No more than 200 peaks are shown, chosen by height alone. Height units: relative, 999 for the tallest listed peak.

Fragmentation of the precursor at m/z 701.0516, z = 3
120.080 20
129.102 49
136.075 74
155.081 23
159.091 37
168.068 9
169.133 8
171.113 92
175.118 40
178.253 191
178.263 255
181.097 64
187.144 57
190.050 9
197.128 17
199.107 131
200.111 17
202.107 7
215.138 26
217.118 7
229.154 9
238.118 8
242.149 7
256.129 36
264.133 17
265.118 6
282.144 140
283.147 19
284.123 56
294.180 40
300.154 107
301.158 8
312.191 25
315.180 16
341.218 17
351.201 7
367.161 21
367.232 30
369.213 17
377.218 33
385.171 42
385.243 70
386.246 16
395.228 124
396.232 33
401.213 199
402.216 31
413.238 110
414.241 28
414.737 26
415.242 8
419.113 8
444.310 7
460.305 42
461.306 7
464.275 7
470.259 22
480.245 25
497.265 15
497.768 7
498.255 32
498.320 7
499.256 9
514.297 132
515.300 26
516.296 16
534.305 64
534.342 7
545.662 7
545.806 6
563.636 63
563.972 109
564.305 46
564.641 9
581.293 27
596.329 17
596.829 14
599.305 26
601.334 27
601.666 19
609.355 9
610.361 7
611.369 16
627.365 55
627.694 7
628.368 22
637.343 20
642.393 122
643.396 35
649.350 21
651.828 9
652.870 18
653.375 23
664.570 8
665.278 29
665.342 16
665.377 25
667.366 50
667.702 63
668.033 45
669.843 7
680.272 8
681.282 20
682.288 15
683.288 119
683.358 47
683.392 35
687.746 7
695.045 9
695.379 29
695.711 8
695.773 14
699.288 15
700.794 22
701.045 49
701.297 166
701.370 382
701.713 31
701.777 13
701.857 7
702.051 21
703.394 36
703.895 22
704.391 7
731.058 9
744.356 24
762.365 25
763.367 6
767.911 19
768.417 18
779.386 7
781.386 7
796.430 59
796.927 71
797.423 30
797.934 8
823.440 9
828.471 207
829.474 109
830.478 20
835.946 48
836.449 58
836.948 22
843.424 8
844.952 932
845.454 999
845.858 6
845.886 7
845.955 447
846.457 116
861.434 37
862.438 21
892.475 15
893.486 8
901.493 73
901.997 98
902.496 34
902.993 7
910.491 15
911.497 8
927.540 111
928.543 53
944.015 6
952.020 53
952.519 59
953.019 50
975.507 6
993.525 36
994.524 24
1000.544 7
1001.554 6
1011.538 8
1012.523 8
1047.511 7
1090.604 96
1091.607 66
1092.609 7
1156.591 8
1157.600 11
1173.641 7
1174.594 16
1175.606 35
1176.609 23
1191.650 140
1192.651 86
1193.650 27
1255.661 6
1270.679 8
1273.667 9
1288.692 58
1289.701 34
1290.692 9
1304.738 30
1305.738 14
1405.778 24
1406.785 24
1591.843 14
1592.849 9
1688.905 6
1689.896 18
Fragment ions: 175.118 -> y1; 401.213 -> y3; 514.297 -> y4; 642.393 -> y5; 828.471 -> y6; 414.737 -> y6++; 927.540 -> y7; 464.275 -> y7++; 1090.604 -> y8; 545.806 -> y8++; 1191.650 -> y9; 596.329 -> y9++; 1304.738 -> y10; 652.870 -> y10++; 1405.778 -> y11; 703.394 -> y11++; 767.911 -> y12++; 1591.843 -> y13; 796.430 -> y13++; 1688.905 -> y14; 844.952 -> y14++; 901.493 -> y15++; 601.334 -> y15+++; 952.020 -> y16++; 1000.544 -> y17++; 667.366 -> y17+++; 199.107 -> b2; 300.154 -> b3; 413.238 -> b4; 910.491 -> b9; 1011.538 -> b10; 1174.594 -> b11; 1273.667 -> b12; 1173.641 -> y9-H2O; 835.946 -> y14-H2O++; 181.097 -> b2-H2O; 282.144 -> b3-H2O; 395.228 -> b4-H2O; 779.386 -> b8-H2O; 892.475 -> b9-H2O; 993.525 -> b10-H2O; 1156.591 -> b11-H2O; 1255.661 -> b12-H2O; 171.113 -> a2; 385.243 -> a4; 695.045 -> prec-H2O+++; 695.379 -> prec-NH3+++; 701.045 -> prec+++; 155.081 -> internal PG; 187.144 -> internal TL-CO; 197.128 -> internal TL-H2O; 215.138 -> internal TL; 265.118 -> internal TY; 284.123 -> internal PGE; 294.180 -> internal PTL-H2O; 312.191 -> internal PTL; 315.180 -> internal WK; 369.213 -> internal TLPG; 385.171 -> internal PGET; 498.255 -> internal PGETL; 599.305 -> internal PGETLT; 136.075 -> Y immonium; 159.091 -> W immonium; 200.111 -> b2 isotope; 283.147 -> b3-H2O isotope; 301.158 -> b3 isotope; 386.246 -> a4 isotope; 396.232 -> b4-H2O isotope; 402.216 -> y3 isotope; 414.241 -> b4 isotope; 415.242 -> y6++ isotope; 499.256 -> internal PGETL isotope; 515.300 -> y4 isotope; 596.829 -> y9++ isotope; 601.666 -> y15+++ isotope; 643.396 -> y5 isotope; 653.375 -> y10++ isotope; 667.702 -> y17+++ isotope; 668.033 -> y17+++ 2nd isotope; 695.711 -> prec-NH3+++ isotope; 703.895 -> y11++ isotope; 704.391 -> y11++ 2nd isotope; 768.417 -> y12++ isotope; 796.927 -> y13++ isotope; 797.423 -> y13++ 2nd isotope; 829.474 -> y6 isotope; 830.478 -> y6 2nd isotope; 836.449 -> y14-H2O++ isotope; 836.948 -> y14-H2O++ 2nd isotope; 845.454 -> y14++ isotope; 845.955 -> y14++ 2nd isotope; 846.457 -> y14++ 3rd isotope; 893.486 -> b9-H2O isotope; 901.997 -> y15++ isotope; 902.496 -> y15++ 2nd isotope; 902.993 -> y15++ 3rd isotope; 911.497 -> b9 isotope; 928.543 -> y7 isotope; 952.519 -> y16++ isotope; 953.019 -> y16++ 2nd isotope; 994.524 -> b10-H2O isotope; 1091.607 -> y8 isotope; 1092.609 -> y8 2nd isotope; 1192.651 -> y9 isotope; 1193.650 -> y9 2nd isotope; 1305.738 -> y10 isotope; 1406.785 -> y11 isotope; 1592.849 -> y13 isotope
ID: TPTLPGETLTYVWKIPER
Conf.: very high
Modifications: none; Mass error: +3.5 ppm; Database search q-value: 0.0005; Source protein: Ceruloplasmin (CP, P00450); Neutral mass: 2100.133 Da

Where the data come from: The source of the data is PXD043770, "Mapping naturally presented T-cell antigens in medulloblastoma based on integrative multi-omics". Biological source: Homo sapiens. Sample details: material: brain tumor tissue; clinical group: medulloblastoma; extract: HLA class II immunoprecipitation (Tü39 and L243). No digest: the peptides were measured without adding a protease. For these measurements the instrument was Orbitrap Fusion Lumos and fragmentation was done by HCD.